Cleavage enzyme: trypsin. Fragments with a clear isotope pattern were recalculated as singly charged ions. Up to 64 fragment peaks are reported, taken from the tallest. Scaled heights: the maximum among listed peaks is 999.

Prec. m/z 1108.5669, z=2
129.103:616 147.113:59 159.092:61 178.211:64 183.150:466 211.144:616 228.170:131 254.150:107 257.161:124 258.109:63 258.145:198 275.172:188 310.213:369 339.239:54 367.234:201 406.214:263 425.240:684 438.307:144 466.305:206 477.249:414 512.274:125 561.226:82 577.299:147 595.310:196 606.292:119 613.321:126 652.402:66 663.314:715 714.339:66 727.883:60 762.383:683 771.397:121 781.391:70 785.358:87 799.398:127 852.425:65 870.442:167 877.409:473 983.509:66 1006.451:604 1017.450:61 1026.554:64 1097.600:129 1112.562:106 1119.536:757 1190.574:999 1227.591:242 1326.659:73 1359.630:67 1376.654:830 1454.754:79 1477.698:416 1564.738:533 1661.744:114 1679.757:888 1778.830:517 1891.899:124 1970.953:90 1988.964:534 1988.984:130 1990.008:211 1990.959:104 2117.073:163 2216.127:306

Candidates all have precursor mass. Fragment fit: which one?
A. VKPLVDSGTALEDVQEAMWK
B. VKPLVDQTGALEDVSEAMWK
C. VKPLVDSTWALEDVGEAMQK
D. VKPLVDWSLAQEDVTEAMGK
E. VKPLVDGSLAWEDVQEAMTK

Pick C, VKPLVDSTWALEDVGEAMQK. b and y ions matched: 12 for A, 10 for B, 27 for C, 11 for D and 10 for E.

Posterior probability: 0.99
What each peak is: y1-H2O 129.103; y1 147.113; immonium W 159.092; b2-NH3 211.144; b2 228.170; y2-H2O 257.161; internal-GEA 258.109; y2-NH3 258.145; y2 275.172; internal-PLV 310.213; internal-KPL 339.239; y3 406.214; internal-PLVD 425.240; b4 438.307; y4 477.249; internal-PLVDS 512.274; y5 606.292; internal-PLVDST 613.321; b6 652.402; y6 663.314; b13^2 727.883; y7 762.383; b16^2 870.442; y8 877.409; y9 1006.451; b9 1026.554; b10 1097.600; y10 1119.536; y11 1190.574; y12-NH3 1359.630; y12 1376.654; b13 1454.754; y13 1477.698; y14 1564.738; y15-H2O 1661.744; y15 1679.757; y16 1778.830; y17 1891.899; y18-H2O 1970.953; y18 1988.964; y19 2117.073; p 2216.127